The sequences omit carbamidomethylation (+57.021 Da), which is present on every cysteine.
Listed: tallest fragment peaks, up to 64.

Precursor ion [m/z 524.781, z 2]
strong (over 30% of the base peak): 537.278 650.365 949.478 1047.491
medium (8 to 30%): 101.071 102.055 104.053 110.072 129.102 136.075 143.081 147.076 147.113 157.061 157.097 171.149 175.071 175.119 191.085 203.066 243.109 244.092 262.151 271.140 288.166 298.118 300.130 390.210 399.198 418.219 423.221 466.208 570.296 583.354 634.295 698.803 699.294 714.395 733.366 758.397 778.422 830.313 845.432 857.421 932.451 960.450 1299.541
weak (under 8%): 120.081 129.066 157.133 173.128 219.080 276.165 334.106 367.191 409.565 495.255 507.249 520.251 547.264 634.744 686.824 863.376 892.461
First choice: VGNQIFQSR
Confidence: firm, 99%
Other contenders: none in contention
PTMs: none; Molecular formula: C45H73N15O14; Calculated monoisotopic mass: 1047.5461 Da; Backbone bonds with an ion: 8 of 8; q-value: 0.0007; Measured neutral mass: 1047.547 Da; Residues whose order the peaks leave open: none
Peak labels: imm(Q) = 101.071; imm(F) = 120.081; a(2) = 129.102; b(2) = 157.097; y(1) = 175.119; y(2) = 262.151; b(3) = 271.140; internal GNQ = 300.130; y(3) = 390.210; b(4) = 399.198; b(5)-17 = 495.255; y(4)-17 = 520.251; y(4) = 537.278; y(5) = 650.365; y(6) = 778.422; b(8)-17 = 857.421; y(7) = 892.461; y(8)-17 = 932.451; y(8) = 949.478

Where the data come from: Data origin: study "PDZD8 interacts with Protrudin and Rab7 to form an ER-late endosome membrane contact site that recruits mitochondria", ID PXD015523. Species: Homo sapiens. The proteins had been digested by trypsin. The instrument used was Q Exactive Plus. Peaks come from MaxQuant's processed lists, in which most multiply charged fragments are given as 1+.